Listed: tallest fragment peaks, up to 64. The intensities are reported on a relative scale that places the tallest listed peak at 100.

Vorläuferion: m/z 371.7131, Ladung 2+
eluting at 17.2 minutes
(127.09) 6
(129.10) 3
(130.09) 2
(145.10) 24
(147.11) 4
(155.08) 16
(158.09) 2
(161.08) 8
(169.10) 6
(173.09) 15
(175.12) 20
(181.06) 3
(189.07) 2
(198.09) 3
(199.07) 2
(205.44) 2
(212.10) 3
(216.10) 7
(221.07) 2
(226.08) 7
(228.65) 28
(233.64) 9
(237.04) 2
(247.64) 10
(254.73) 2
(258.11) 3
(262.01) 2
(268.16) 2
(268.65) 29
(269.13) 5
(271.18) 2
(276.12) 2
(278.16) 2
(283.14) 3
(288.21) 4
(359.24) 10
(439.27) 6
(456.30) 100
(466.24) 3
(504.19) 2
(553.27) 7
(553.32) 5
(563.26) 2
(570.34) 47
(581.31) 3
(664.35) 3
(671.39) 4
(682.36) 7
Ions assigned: y1 (175.12); y2 (288.21); y3 (359.24); y4 (456.30); y4 2+ (228.65); y5 (570.34); y6 (671.39); b2 (173.09); y1-NH3 (158.09); y2-NH3 (271.18); y4-NH3 (439.27); y5-NH3 (553.32); b2-H2O (155.08); b3-H2O (269.13); a2 (145.10); PA internal (169.10); TN-H2O internal (198.09); NP internal (212.10); TN internal (216.10); NPA internal (283.14)
Proposed peptide: ATNPALR (confident, 99%)
Chemical formula: C31H55N11O10
Calculated mass: 741.4133 Da
Explained intensity: 70%
Bonds covered: 6 of 6
Observed mass: 741.412 Da
Termini: one end was not made by the enzyme
Stretches of unproven order: none

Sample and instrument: The peptides come from proteins digested with trypsin. Acquired on Orbitrap Exploris 480 with HCD.